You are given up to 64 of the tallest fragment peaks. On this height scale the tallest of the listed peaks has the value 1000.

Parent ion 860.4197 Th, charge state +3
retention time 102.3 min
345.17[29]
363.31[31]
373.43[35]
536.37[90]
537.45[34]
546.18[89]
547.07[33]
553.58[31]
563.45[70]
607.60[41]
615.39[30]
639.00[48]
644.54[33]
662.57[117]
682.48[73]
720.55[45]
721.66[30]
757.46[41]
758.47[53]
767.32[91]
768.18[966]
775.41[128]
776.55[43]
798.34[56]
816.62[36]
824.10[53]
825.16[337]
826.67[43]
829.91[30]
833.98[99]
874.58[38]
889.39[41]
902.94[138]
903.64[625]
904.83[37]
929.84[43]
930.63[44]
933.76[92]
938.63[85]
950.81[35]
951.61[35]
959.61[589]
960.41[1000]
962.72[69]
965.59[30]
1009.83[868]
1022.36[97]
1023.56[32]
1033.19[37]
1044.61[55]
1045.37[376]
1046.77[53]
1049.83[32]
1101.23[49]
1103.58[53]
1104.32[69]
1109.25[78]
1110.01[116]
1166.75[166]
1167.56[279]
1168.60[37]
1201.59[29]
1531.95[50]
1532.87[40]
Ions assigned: 546.18 y(9)^2, 639.00 y(10)^2 +W, 682.48 y(11)^2 +S, 767.32 y(13)^2 +GL, 825.16 y(14)^2 +D, 902.94 y(16)^2 +VG, 959.61 y(17)^2 +L, 1109.25 y(20)^2 +EAV, 1166.75 y(21)^2 +D, 363.31 b(3) +C[Carbamidomethyl]SD, 563.45 b(5) +EA, 662.57 b(6) +V, 775.41 b(7) +L, 874.58 b(8) +V, 1046.77 b(10) +GD, 1103.58 b(11) +G, 373.43 y(3)-NH3, 644.54 b(6)-H2O, 757.46 b(7)-H2O, 776.55 b(7) M+1
Best match: C[Carbamidomethyl]SDEAVLVGDGLSWGRFGPWSKR
Conf.: 99%
Modified residues: carbamidomethylation on C1
Formula: C114H171N33O34S
Intensity explained: 27%
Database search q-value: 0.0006
Source protein: Vitelline membrane outer layer protein 1 (VMO1, P41366)
Location: 130-152
Taxon: Gallus gallus
Measured neutral mass: 2578.237 Da

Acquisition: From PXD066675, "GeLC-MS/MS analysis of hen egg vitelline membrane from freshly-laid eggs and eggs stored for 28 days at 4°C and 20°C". The analysed material came from Gallus gallus. The study asks how the proteome of the hen egg vitelline membrane changes during 28 days of egg storage at 4 °C and at 20 °C. Membranes from freshly laid eggs and from stored eggs were pooled (six pools of four eggs per condition) and analysed by label-free GeLC-MS/MS in technical triplicate. Cleavage enzyme: trypsin. Spectra from LTQ Orbitrap Velos. MS2 resolution: low (0.5 m/z tolerance).